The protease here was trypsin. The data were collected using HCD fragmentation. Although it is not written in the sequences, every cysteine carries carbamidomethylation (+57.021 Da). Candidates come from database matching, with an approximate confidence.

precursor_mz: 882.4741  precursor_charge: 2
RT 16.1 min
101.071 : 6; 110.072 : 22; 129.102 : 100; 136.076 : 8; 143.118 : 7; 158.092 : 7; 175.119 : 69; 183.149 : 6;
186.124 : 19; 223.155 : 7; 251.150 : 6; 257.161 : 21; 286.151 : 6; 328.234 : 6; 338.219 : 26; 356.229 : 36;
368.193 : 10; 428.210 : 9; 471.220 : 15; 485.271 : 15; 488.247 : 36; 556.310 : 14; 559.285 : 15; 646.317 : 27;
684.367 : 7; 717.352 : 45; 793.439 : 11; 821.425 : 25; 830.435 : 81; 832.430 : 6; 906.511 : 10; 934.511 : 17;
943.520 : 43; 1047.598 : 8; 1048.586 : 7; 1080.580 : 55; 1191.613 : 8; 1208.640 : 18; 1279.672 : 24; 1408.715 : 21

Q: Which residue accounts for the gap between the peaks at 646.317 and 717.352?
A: Subtraction gives 71.035, which matches the residue mass of alanine (A) (71.037).

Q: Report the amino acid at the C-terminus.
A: R = arginine.

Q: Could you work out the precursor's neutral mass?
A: It is 1762.934 Da, since (m/z − 1.00728) × 2 gives that value.

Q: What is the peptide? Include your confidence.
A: AGKVEAQHILASAPTDR
Confidence: confident, 99%

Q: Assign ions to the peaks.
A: 175.119 -> y1, 488.247 -> y4, 559.285 -> y5, 646.317 -> y6, 717.352 -> y7, 830.435 -> y8, 943.520 -> y9, 1080.580 -> y10, 1208.640 -> y11, 1279.672 -> y12, 1408.715 -> y13, 257.161 -> b3, 356.229 -> b4, 485.271 -> b5, 556.310 -> b6, 684.367 -> b7, 821.425 -> b8, 934.511 -> b9, 1047.598 -> b10, 158.092 -> y1-NH3, 471.220 -> y4-NH3, 1191.613 -> y11-NH3, 338.219 -> b4-H2O, 101.071 -> a2, 328.234 -> a4, 906.511 -> a9, 186.124 -> int GK, 223.155 -> int HI-CO, 251.150 -> int HI, 110.072 -> immonium H

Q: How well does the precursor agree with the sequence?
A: Theoretical m/z = 882.4736, thus error = +0.6 ppm.

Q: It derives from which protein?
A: Pyrroline-5-carboxylate reductase 3 (PYCR3, Q53H96), residues 30 to 46.

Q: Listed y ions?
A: y1, y4, y5, y6, y7, y8, y9, y10, y11, y12 and y13.

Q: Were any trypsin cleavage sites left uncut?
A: Number missed: 1, directly after K3.